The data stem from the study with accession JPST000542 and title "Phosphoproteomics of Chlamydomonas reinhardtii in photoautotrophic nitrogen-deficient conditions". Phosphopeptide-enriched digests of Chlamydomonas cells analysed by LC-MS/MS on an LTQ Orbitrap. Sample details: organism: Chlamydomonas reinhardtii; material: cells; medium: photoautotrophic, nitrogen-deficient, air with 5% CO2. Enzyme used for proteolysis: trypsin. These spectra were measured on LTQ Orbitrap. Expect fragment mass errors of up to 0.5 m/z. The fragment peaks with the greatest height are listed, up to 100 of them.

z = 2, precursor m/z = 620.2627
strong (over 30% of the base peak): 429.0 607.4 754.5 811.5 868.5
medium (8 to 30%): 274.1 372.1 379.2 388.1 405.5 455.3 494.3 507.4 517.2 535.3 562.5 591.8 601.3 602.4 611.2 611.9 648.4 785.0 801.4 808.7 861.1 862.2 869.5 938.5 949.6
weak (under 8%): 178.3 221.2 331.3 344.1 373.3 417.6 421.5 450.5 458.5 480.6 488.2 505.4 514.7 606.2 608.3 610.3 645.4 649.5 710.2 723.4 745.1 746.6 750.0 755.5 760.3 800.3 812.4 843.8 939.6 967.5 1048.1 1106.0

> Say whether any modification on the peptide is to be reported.
Yes. To report: phosphorylation on S1.

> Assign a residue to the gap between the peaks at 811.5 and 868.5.
Observed 57.0, residue mass 57.0, matched to glycine (G).

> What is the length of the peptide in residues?
Its length is 11 residues.

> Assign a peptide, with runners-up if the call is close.
S(+79.97)GFGGFLDGFR, very high

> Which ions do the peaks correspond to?
379.2 [y3]; 494.3 [y4]; 607.4 [y5]; 754.5 [y6]; 811.5 [y7]; 868.5 [y8]; 372.1 [b3]; 429.0 [b4]; 274.1 [b3-H3PO4]; 331.3 [b4-H3PO4]; 388.1 [b5-H3PO4]; 535.3 [b6-H3PO4]; 648.4 [b7-H3PO4]; 967.5 [b10-H3PO4]; 344.1 [a3]; 611.2 [p-H2O++]; 608.3 [y5 13C]; 649.5 [b7-H3PO4 13C]; 755.5 [y6 13C]; 812.4 [y7 13C]; 869.5 [y8 13C]

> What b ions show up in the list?
b3 and b4.

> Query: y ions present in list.
y3, y4, y5, y6, y7 and y8.